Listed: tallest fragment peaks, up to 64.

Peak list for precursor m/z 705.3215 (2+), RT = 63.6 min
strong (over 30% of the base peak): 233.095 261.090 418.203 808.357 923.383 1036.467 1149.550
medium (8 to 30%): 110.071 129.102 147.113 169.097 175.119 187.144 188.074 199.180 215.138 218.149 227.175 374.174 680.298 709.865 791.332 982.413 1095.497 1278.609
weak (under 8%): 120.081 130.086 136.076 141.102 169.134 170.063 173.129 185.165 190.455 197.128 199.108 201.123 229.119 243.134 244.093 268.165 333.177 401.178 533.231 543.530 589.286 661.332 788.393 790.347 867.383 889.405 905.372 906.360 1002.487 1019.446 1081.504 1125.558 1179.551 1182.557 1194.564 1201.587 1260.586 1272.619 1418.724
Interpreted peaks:
- 120.081: imm(F)
- 175.119: y1
- 199.180: int(LL-28)
- 201.123: int(LD-28)
- 215.138: int(EL-28)
- 227.175: int(LL)
- 229.119: int(LD)
- 233.095: a2
- 243.134: int(EL)
- 244.093: int(DQ)
- 261.090: b2
- 374.174: b3
- 401.178: y3-17
- 418.203: y3
- 533.231: y4
- 680.298: y5
- 790.347: y6-18
- 791.332: y6-17
- 808.357: y6
- 905.372: y7-18
- 906.360: y7-17
- 923.383: y7
- 1019.446: y8-17
- 1036.467: y8
- 1149.550: y9
- 1260.586: y10-18
Peptide call: MELLDQFDNER (0.99)
Mods: none
Calculated monoisotopic mass: 1408.6293 Da
Matched intensity: 70%
Bonds covered: 8 of 10
Source protein: Uncharacterized protein KIAA0408 (KIAA0408, Q6ZU52)
Measured neutral mass: 1408.628 Da
Residues whose order the peaks leave open: M1-E2, N9-E10

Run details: The origin of the sample is Homo sapiens. Sample conditions: clinical group: histologically normal; time: adult; material: colon; extract: basic reversed-phase peptide fractionation; method: basic reversed-phase fractionation, LTQ Orbitrap Elite; fraction: 05. Enzyme used for proteolysis: trypsin. The spectra were recorded with HCD fragmentation.